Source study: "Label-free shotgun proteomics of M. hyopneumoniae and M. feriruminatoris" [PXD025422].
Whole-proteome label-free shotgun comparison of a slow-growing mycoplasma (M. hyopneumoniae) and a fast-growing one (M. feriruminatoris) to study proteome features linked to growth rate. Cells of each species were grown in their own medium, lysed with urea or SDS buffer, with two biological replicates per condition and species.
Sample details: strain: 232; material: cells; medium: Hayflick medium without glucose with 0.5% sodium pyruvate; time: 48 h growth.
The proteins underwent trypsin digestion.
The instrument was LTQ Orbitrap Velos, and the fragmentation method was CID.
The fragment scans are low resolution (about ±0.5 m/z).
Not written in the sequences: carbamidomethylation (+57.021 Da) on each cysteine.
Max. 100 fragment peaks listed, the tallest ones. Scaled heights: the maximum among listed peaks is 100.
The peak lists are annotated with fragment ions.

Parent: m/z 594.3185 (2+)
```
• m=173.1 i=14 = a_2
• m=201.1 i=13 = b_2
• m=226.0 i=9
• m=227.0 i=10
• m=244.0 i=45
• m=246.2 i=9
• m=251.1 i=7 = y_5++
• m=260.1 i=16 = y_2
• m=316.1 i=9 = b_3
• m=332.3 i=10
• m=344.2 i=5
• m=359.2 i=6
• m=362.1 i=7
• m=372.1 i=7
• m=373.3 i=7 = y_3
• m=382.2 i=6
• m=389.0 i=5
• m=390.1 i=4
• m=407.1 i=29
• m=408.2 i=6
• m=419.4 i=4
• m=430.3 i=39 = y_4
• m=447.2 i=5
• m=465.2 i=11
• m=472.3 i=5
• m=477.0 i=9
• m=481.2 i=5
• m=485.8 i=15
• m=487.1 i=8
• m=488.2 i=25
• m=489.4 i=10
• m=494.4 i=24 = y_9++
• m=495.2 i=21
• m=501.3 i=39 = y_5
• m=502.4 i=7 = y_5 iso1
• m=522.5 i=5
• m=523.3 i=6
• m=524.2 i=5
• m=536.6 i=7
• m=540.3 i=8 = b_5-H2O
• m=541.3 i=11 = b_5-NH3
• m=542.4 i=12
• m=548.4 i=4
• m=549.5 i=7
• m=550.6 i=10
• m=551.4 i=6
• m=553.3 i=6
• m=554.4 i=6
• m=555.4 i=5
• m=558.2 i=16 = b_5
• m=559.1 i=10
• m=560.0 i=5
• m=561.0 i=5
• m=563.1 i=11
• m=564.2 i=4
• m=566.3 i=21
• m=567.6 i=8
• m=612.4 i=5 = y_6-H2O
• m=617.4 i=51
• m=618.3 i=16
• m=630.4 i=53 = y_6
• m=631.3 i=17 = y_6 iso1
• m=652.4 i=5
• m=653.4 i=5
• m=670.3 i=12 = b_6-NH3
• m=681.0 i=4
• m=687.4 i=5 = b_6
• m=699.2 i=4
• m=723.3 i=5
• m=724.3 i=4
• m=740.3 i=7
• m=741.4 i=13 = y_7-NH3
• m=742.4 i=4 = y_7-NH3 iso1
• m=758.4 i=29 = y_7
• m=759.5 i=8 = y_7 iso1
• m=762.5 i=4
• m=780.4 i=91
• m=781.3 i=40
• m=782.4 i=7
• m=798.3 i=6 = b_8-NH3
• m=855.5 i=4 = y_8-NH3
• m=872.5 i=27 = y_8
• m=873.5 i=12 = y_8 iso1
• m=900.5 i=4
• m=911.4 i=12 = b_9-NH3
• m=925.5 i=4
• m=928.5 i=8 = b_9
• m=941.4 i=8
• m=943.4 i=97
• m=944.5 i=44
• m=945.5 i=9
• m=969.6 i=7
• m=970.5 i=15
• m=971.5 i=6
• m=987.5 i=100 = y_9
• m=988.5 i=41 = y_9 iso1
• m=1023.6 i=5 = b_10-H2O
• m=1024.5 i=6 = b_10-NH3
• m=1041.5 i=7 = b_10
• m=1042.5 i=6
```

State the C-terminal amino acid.
K, lysine.

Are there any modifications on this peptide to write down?
No reportable modification.

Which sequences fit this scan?
SLDNQEAGLLK
Probability: 0.99

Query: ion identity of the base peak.
Ion: y_9. m/z: 987.5. Corresponds to the last 9 residues (DNQEAGLLK), charge 1+.